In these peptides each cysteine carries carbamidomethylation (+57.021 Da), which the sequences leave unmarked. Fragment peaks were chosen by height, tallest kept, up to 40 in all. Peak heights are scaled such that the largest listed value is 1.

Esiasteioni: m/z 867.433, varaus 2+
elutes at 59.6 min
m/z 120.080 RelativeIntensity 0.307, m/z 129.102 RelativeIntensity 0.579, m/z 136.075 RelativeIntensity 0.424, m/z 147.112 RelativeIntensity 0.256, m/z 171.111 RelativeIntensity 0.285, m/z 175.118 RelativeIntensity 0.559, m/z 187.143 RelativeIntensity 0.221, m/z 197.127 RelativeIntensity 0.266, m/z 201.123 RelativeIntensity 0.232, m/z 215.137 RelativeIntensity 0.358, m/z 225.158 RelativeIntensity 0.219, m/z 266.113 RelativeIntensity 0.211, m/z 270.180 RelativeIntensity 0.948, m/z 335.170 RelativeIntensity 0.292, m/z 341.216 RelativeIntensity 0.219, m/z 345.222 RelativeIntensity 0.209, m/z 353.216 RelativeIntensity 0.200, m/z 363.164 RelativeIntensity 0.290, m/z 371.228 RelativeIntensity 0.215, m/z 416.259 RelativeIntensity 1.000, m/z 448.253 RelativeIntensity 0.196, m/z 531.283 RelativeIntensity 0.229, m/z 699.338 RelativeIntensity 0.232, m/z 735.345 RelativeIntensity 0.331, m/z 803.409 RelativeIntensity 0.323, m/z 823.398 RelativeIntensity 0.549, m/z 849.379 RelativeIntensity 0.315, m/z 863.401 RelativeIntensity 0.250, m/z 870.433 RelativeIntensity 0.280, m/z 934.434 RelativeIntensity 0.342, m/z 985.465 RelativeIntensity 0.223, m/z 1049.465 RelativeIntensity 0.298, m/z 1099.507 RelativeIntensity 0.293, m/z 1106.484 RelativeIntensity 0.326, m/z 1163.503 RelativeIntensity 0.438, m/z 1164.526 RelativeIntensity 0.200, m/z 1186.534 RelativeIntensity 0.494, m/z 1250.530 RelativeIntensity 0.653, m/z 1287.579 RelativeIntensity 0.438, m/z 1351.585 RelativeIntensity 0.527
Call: IGVLTSGGDAQGM[Oxidation]N[Deamidated]AAVR
P(correct): 99%
Alternatives: n/a
Modifications: oxidation on M13 and deamidation on N14
Formula: C70H120N22O27S
Bonds covered: 14 of 17
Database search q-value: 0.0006
Labelled peaks: 416.26: y4, 270.18: b3, 1250.53: y13, 175.12: y1, 1351.59: y14, 1186.53: b13-NH3, 1163.50: y12, 1287.58: y14-CH4SO, 215.14: int. LT, 934.43: y9, 735.35: y7, 1106.48: y11, 1049.47: y10, 1099.51: y12-CH4SO, 171.11: b2, 870.43: y9-CH4SO, 197.13: int. LT-H2O, 863.40: y8, 531.28: y5, 985.47: y10-CH4SO, 187.14: int. LT-CO, 371.23: int. GVLT, 345.22: y3

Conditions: Digestion enzyme: trypsin. Precursors were fragmented using HCD; instrument: Q Exactive Plus.